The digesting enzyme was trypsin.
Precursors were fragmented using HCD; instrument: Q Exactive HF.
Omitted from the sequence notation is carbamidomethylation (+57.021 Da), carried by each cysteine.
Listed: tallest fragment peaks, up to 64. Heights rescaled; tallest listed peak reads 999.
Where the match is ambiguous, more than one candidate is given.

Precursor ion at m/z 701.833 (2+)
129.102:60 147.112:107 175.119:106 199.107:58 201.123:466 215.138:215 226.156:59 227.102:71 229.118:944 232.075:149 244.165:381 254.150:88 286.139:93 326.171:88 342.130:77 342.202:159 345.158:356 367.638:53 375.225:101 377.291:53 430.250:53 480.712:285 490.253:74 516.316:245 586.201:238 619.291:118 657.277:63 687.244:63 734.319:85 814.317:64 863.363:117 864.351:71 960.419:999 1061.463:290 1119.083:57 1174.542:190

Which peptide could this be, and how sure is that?
VELTPEDEDVEK, secure, 99%

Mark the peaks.
- 129.102: y(1)-H2O
- 147.112: y(1)
- 199.107: int. TP
- 201.123: a(2)
- 215.138: int. LT
- 227.102: int. PE
- 229.118: b(2)
- 342.130: int. PED
- 342.202: b(3)
- 375.225: y(3)
- 480.712: y(8) 2+
- 490.253: y(4)
- 586.201: int. PEDED
- 619.291: y(5)
- 734.319: y(6)
- 863.363: y(7)
- 960.419: y(8)
- 1061.463: y(9)
- 1174.542: y(10)

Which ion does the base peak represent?
m/z 960.419 represents y(8), namely the last 8 residues (PEDEDVEK), charge 1+.